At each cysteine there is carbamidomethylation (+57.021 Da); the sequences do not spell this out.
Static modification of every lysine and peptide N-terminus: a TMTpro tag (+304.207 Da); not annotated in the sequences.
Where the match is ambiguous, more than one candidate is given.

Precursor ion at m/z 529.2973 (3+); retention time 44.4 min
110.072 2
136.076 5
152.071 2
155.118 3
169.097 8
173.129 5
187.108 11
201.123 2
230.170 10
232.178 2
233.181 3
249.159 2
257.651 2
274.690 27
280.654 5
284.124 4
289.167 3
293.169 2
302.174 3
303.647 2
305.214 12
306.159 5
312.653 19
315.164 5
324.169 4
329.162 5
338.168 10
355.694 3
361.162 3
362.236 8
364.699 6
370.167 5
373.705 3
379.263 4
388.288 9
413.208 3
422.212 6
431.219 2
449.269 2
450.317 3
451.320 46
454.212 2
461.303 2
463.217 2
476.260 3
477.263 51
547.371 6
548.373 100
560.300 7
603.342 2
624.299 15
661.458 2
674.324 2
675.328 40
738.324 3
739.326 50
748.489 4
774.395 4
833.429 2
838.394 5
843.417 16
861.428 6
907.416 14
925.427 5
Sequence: GDM(ox)DVSLPK (almost certain, 99%)
Calculated mass: 1584.8678 Da
Precursor mass error: +1.4 ppm
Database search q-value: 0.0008
Precursor neutral mass: 1584.870 Da
Marked peaks: 451.320 is y(1), 548.373 is y(2), 274.690 is y(2)^2, 661.458 is y(3), 748.489 is y(4), 362.236 is b(1), 477.263 is b(2), 624.299 is b(3), 739.326 is b(4), 838.394 is b(5), 925.427 is b(6), 560.300 is b(3)-CH4SO, 675.328 is b(4)-CH4SO, 774.395 is b(5)-CH4SO, 861.428 is b(6)-CH4SO, 907.416 is b(6)-H2O, 449.269 is a(2), 169.097 is VS-H2O internal, 173.129 is SL-CO internal, 187.108 is VS internal, 201.123 is SL internal, 305.214 is whole tag

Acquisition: Source organism: Homo sapiens. Experimental condition: strain: PC3; fraction: 7. Proteolysis: trypsin. Data were collected with HCD fragmentation on Q Exactive.